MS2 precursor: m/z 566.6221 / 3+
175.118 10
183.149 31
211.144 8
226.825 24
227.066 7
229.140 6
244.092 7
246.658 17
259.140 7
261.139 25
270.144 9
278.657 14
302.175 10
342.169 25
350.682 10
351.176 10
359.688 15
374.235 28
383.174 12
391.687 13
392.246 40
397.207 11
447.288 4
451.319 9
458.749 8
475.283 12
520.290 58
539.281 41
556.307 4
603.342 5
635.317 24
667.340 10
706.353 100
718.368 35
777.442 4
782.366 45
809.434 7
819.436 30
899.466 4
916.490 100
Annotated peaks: 175.118 y1 +R, 520.290 y4 +MLT, 635.317 y5 +D, 706.353 y6 +A, 819.436 y7 +I, 916.490 y8 +P, 458.749 y8^2+, 392.246 b1 +[+304.2071]-S, 539.281 b2 +M[+15.9949], 667.340 b3 +Q, 782.366 b4 +D, 259.140 y2-NH3, 899.466 y8-NH3, 475.283 b2-CH4SO, 603.342 b3-CH4SO, 718.368 b4-CH4SO, 183.149 PI-CO internal, 211.144 PI internal, 244.092 QD internal, 397.207 DPIA internal
ID: [+304.2071]-SM[+15.9949]QDPIADMLTR
Assignment confidence: high, 99%
Alternative assignments: nothing close
Modified residues: a TMTpro tag on the N-terminus and oxidation on M2; Molecular formula: C64[13C]7H121N17[15N]2O24S2; Calculated monoisotopic mass: 1696.8449 Da; Error: -0.2 ppm; Share of listed intensity explained: 70%; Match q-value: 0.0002; Neutral mass: 1696.844 Da; Order not fixed by the main ion series: M9-T11

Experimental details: Proteolytic enzyme: trypsin. What were the spectra measured on? Orbitrap Fusion Lumos.